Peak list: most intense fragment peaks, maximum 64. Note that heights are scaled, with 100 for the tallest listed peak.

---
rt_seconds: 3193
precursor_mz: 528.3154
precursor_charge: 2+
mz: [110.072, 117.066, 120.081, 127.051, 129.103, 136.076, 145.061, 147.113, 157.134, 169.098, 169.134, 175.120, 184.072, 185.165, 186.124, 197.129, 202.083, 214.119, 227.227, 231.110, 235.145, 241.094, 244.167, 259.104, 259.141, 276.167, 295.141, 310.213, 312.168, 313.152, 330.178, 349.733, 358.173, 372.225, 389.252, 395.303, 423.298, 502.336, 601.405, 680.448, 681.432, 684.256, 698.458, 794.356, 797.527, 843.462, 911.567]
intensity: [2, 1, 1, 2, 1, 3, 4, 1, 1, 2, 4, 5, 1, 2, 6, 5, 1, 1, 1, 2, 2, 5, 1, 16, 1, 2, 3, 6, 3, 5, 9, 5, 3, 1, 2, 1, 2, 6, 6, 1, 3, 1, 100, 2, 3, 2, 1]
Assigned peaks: 698.458 = y6, 259.104 = b3, 330.178 = a4, 186.124 = int. NV-CO, 502.336 = y4, 601.405 = y5, 310.213 = int. PVL, 175.120 = y1, 349.733 = y6++, 241.094 = b3-H2O, 197.129 = int. VP, 169.134 = int. VP-CO, 145.061 = b2, 358.173 = b4, 797.527 = y7, 681.432 = y6-NH3, 276.167 = y2, 231.110 = a3, 389.252 = y3, 127.051 = b2-H2O, 423.298 = int. PVLI, 259.141 = y2-NH3, 911.567 = y8, 117.066 = a2, 202.083 = int. SN, 680.448 = y6-H2O, 184.072 = int. SN-H2O, 214.119 = int. NV, 372.225 = y3-NH3
Call: GSNVPVLITR
Chance of being right: 99%
Modified residues: none; Elemental formula: C46H82N14O14; Mass error: +2.6 ppm; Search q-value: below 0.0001; Precursor neutral mass: 1054.616 Da; Residues whose order the peaks leave open: G1-S2

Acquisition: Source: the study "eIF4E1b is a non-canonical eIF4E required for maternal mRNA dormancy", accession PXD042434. The sample was prepared from Danio rerio. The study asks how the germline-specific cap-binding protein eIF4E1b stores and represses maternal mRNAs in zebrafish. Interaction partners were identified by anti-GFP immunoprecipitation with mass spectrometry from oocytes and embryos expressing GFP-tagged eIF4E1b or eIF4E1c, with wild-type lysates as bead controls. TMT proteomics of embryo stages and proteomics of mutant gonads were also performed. Proteolysis was carried out with trypsin. Fragmented by HCD.